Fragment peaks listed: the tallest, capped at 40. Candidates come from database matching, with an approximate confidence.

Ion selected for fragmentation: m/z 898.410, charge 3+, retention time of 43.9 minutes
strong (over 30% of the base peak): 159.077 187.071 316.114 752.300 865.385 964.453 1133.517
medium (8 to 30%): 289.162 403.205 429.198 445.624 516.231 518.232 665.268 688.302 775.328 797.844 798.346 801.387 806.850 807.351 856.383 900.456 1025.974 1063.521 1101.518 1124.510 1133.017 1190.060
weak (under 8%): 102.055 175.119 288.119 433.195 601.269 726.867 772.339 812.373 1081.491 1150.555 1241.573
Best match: DAELSQMQTHVSDTSVVLSM(ox)DNNR, 99%
Bond coverage: 15 of 23; Measured neutral mass: 2692.208 Da
Peaks accounted for:
  316.114 b3
  752.300 y6
  865.385 y7
  964.453 y8
  187.071 b2
  1133.517 y10-NH3
  159.077 a2
  688.302 y6-CH4SO
  801.387 y7-CH4SO
  429.198 b4
  900.456 y8-CH4SO
  665.268 y5
  807.351 b15-H2O²⁺+i
  289.162 y2
  403.205 y3
  518.232 y4
  1133.017 y20²⁺
  806.850 b15-H2O²⁺
  516.231 b5
  1063.521 y9
  856.383 b16-H2O²⁺
  775.328 b7
  1124.510 y20-NH3²⁺
  772.339 b14²⁺
  433.195 y7²⁺
  102.055 E immonium
  175.119 y1
  288.119 a3
  601.269 y5-CH4SO
  1150.555 y10

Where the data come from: Source organism: Homo sapiens. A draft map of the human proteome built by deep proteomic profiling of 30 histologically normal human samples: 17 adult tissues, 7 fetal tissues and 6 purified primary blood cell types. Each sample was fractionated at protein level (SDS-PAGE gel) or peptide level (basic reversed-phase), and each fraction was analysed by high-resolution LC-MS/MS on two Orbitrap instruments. Sample conditions: clinical group: histologically normal; time: adult; material: esophagus; extract: SDS-PAGE gel protein fractionation; method: gel fractionation, LTQ Orbitrap Velos; fraction: 11. Fragmentation = HCD.